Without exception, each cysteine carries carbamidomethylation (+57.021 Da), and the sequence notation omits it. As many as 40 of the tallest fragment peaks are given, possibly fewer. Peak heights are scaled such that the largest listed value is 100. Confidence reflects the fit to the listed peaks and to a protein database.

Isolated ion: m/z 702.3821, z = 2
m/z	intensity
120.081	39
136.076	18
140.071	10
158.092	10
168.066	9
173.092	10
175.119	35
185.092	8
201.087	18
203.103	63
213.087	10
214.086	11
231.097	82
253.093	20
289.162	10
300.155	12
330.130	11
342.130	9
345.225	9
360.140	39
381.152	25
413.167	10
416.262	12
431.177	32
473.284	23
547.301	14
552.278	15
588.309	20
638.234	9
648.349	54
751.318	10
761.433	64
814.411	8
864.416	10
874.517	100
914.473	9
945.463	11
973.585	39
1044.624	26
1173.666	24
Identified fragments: 158.09 (y1-NH3), 173.09 (int. EA-CO), 175.12 (y1), 201.09 (int. EA), 203.10 (a2), 213.09 (b2-H2O), 231.10 (b2), 300.16 (int. EAV), 330.13 (int. EEA), 342.13 (b3-H2O), 345.23 (y3), 360.14 (b3), 413.17 (b4-H2O), 416.26 (y4), 431.18 (b4), 547.30 (y5), 648.35 (y6), 761.43 (y7), 874.52 (y8), 973.59 (y9), 1044.62 (y10), 1173.67 (y11)
Rank 1: TEEAVLITMAGLR (prob. 0.99)
Chemical formula: C60H106N16O20S; Error: +0.5 ppm; Matched intensity: 72%; Backbone bonds with an ion: 10 of 12; Observed mass: 1402.750 Da

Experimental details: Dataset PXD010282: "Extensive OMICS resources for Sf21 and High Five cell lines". Species listed for the study: Spodoptera frugiperda and Trichoplusia ni. The sample: strain: Sf21; material: cells; extract: tryptic peptides, high pH reversed-phase prefractionated; method: MaxQuant Andromeda peak list, HCD FTMS. Cleaved with trypsin. Fragment m/z values are singly charged equivalents where a charge could be assigned, and as recorded otherwise.